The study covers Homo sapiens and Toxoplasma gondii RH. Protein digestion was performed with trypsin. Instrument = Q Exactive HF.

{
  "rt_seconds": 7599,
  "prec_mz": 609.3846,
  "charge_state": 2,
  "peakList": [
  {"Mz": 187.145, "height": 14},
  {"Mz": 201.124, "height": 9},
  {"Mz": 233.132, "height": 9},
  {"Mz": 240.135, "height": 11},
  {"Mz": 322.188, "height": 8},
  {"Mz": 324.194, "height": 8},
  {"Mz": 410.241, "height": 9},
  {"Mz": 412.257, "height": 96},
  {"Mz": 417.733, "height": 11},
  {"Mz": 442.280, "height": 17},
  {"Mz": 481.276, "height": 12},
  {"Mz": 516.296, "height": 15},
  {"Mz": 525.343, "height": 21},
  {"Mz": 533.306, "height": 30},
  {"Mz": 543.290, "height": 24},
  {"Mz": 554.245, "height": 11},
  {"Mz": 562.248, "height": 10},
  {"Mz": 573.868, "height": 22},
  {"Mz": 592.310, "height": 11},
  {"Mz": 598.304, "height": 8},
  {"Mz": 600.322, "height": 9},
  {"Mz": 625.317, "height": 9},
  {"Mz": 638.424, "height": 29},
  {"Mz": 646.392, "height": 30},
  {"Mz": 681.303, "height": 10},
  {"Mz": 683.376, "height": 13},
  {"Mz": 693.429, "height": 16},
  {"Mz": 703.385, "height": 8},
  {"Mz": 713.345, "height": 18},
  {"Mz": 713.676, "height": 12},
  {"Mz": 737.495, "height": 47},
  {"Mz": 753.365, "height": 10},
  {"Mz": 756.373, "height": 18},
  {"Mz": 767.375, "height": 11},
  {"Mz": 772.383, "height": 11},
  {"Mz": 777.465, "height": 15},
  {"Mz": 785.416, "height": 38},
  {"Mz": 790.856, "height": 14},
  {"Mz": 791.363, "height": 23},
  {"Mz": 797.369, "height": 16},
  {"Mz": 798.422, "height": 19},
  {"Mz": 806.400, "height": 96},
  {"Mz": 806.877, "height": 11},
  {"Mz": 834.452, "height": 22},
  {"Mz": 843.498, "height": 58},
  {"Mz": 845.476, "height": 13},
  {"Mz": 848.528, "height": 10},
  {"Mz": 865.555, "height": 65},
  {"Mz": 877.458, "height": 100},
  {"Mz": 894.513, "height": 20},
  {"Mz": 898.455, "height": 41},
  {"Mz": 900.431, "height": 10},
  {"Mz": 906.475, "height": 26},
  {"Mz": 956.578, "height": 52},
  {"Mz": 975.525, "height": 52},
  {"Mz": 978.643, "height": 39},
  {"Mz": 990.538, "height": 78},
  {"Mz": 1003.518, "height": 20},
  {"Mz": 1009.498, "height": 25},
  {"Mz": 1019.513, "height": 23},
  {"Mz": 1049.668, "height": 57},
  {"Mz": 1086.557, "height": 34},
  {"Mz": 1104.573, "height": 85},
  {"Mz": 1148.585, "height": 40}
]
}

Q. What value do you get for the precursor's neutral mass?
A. 1216.755 Da; that is (m/z − 1.00728) times 2.

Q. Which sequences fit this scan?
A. APALQVILPPAK
Confidence in the match: 0.99

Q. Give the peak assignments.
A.
201.124 y2-17
240.135 b3
410.241 internal-PALQ
412.257 y4
481.276 b5
525.343 y5
573.868 y11^2
638.424 y6
693.429 b7
737.495 y7
848.528 y8-17
865.555 y8
978.643 y9
1049.668 y10
Likely interfering peptide: EVLAC(+57.02)LSASLR, charge 2, m/z 609.83; its peaks: y5 533.306, y6 646.392, y8 877.458, y9 990.538